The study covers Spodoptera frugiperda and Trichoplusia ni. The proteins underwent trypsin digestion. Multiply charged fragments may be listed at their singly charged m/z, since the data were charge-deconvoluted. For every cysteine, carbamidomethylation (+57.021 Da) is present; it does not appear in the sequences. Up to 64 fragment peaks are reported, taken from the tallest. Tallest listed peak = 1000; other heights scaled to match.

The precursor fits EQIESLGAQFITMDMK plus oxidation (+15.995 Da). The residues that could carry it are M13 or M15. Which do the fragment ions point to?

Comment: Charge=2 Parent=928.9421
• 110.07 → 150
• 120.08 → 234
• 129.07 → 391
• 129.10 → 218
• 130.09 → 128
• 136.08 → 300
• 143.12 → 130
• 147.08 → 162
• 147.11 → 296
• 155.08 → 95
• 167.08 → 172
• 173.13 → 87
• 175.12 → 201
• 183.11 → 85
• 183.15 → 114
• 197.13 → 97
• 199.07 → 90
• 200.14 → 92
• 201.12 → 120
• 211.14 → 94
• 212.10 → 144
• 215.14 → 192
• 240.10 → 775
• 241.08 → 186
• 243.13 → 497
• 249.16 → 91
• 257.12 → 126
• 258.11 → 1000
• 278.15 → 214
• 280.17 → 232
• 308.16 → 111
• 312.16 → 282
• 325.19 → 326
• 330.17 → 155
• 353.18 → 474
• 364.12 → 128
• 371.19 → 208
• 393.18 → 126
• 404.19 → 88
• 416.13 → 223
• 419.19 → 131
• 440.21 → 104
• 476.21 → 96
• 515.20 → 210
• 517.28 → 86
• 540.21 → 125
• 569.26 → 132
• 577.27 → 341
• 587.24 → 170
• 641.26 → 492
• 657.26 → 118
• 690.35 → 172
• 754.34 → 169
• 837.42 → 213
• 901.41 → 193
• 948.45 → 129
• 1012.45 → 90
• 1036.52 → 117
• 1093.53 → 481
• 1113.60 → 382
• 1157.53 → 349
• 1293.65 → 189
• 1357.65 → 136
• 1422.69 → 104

With the modification on M13 there is a fit to y2 at 278.15 and y3 at 393.18; with it on M15 there is not. Assigned site M13: EQIESLGAQFITM[Oxidation]DMK.

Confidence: 0.99
Ion assignments: 258.11 (b2), 240.10 (b2-18), 641.26 (y5), 1093.53 (y10-64), 353.18 (b3-18), 1157.53 (y10), 577.27 (y5-64), 147.11 (y1), 312.16 (int. IES-18), 120.08 (immonium F), 129.10 (y1-18), 278.15 (y2), 837.42 (y7-64), 371.19 (b3), 901.41 (y7), 1293.65 (y12-64), 241.08 (b2-17), 690.35 (y6-64), 754.34 (y6), 330.17 (int. IES), 1357.65 (y12), 569.26 (b5-18), 364.12 (int. TM[Oxidation]D), 130.09 (y1-17), 257.12 (int. GAQ), 393.18 (y3), 540.21 (y4), 1036.52 (y9-64), 1422.69 (y13-64), 1012.45 (y8-17), 404.19 (int. GAQF)